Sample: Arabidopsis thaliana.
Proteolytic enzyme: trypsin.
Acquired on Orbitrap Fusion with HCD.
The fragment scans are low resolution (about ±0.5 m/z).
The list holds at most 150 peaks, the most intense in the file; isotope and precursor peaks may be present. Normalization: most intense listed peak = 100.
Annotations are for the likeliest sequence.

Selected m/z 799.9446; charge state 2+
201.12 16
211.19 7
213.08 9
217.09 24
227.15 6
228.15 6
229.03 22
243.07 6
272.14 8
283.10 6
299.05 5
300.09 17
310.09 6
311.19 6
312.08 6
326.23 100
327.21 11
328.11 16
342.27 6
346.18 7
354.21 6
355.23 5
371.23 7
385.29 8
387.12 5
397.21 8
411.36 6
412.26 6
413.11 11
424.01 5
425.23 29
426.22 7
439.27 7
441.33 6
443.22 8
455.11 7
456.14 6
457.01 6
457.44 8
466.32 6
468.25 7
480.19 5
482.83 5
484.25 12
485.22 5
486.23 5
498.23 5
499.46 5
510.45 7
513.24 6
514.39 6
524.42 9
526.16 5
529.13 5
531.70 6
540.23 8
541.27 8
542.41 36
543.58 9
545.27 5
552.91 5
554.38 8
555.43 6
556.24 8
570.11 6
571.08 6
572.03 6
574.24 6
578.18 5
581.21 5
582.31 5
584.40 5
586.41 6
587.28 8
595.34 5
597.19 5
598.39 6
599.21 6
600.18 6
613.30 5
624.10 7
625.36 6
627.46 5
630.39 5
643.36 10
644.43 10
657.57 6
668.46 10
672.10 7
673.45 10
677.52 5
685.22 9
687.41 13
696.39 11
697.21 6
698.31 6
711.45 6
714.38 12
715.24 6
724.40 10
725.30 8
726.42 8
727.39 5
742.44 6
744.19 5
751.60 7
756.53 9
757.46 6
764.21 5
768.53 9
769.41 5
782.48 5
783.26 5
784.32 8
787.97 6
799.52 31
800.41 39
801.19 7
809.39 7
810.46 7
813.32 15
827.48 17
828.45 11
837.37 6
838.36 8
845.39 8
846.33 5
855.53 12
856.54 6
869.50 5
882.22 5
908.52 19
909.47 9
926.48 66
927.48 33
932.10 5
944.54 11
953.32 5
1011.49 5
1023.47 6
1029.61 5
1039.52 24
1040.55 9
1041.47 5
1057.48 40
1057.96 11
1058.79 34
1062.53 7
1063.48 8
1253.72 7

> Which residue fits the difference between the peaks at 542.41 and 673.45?
Observed difference: 131.04. Matching residue: methionine (M). Residue mass: 131.04.

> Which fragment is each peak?
217.09 is y2 | 346.18 is y3 | 542.41 is y5 | 673.45 is y6 | 1058.79 is y11 | 213.08 is b2 | 371.23 is b4 | 484.25 is b5 | 598.39 is b7 | 685.22 is b8 | 742.44 is b9 | 855.53 is b10 | 926.48 is b11 | 1057.48 is b12 | 1253.72 is b14 | 328.11 is y3-H2O | 466.32 is b5-H2O | 724.40 is b9-H2O | 908.52 is b11-H2O | 1039.52 is b12-H2O | 485.22 is b5 13C | 543.58 is y5 13C | 856.54 is b10 13C | 909.47 is b11-H2O 13C | 927.48 is b11 13C | 1040.55 is b12-H2O 13C

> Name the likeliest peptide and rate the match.
1. LVTGLGGSGLAMPVEVV (very strong, 99%)